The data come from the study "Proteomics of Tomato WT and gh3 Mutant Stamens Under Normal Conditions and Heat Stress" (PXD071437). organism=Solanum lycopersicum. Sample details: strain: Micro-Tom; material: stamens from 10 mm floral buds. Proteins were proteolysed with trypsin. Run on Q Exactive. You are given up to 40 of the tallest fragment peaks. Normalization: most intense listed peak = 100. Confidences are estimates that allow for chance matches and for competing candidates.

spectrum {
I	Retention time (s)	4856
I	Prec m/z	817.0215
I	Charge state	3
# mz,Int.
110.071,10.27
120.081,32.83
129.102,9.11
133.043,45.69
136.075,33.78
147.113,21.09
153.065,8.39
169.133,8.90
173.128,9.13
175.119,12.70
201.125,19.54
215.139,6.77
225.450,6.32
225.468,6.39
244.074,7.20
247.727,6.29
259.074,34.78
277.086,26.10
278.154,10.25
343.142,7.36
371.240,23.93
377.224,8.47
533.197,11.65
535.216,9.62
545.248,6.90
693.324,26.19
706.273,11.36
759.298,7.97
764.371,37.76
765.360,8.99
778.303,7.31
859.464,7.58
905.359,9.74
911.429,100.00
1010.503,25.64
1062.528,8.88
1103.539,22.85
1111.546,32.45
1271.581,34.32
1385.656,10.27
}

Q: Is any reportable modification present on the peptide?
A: Yes; oxidation on M2, carbamidomethylation on C9 and carbamidomethylation on C11.

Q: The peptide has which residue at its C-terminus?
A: K = lysine.

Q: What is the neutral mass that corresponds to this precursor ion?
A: 2448.043 Da, from (m/z − 1.00728) × 3.

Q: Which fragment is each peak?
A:
- y1 +K, 147.113
- y2 +M, 278.154
- y3 +V, 377.224
- y6 +NSD, 693.324
- y7 +A, 764.371
- y8 +F, 911.429
- y9 +V, 1010.503
- y10 +T, 1111.546
- y11 +C(cam), 1271.581
- b2 +EM(ox), 277.086
- b6, 706.273
- b8 +AQ, 905.359
- y1-H2O, 129.102
- b2-H2O, 259.074
- b7-H2O, 759.298
- int IS-CO, 173.128
- int IS, 201.125
- imm. F, 120.081
- imm. C(cam), 133.043

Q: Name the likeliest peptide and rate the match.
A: EM(ox)ISNDAQC(cam)LC(cam)TVFANSDVMK, probability 0.99